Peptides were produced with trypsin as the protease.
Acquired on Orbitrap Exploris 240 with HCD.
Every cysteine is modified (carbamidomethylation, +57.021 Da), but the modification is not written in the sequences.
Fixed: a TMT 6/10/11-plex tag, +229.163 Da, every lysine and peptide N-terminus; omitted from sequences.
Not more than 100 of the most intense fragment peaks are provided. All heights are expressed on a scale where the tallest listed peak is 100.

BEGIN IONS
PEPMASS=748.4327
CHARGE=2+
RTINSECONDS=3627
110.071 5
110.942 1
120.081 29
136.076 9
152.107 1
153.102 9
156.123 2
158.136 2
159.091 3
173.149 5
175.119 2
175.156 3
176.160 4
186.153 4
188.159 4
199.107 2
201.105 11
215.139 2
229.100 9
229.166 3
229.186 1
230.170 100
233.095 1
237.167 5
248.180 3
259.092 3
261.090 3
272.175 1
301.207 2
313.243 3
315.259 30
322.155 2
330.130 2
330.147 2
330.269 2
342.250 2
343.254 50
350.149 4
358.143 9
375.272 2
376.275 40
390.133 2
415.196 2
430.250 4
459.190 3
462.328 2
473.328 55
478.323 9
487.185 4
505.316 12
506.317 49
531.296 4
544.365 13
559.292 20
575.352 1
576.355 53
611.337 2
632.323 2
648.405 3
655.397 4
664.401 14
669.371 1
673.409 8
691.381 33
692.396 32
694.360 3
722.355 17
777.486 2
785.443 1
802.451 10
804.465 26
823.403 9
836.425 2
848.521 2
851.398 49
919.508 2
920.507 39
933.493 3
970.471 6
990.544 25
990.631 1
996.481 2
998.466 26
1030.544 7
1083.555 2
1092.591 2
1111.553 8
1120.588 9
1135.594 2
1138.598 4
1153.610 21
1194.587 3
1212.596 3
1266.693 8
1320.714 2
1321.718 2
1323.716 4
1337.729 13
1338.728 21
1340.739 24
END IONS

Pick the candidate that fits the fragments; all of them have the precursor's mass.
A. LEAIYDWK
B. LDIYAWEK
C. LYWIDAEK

C

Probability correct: 0.99
What each peak is: 136.076: imm Y | 159.091: imm W | 230.170: intact tag | 315.259: a1 | 322.155: YW-CO internal | 343.254: b1 | 350.149: YW internal | 376.275: y1 | 415.196: WID internal | 478.323: a2 | 505.316: y2 | 506.317: b2 | 576.355: y3 | 664.401: a3 | 691.381: y4 | 692.396: b3 | 804.465: y5 | 920.507: b5 | 990.544: y6 | 1092.591: a7 | 1120.588: b7 | 1135.594: y7-H2O | 1153.610: y7
Probable co-eluting peptide: AEEYEFLTPMEEAPK, charge 3, m/z 748.05; its peaks: 430.250: b2 | 473.328: y2 | 544.365: y3 | 559.292: b3 | 673.409: y4 | 722.355: b4 | 802.451: y5 | 851.398: b5 | 933.493: y6 | 998.466: b6 | 1030.544: y7 | 1111.553: b7 | 1212.596: b8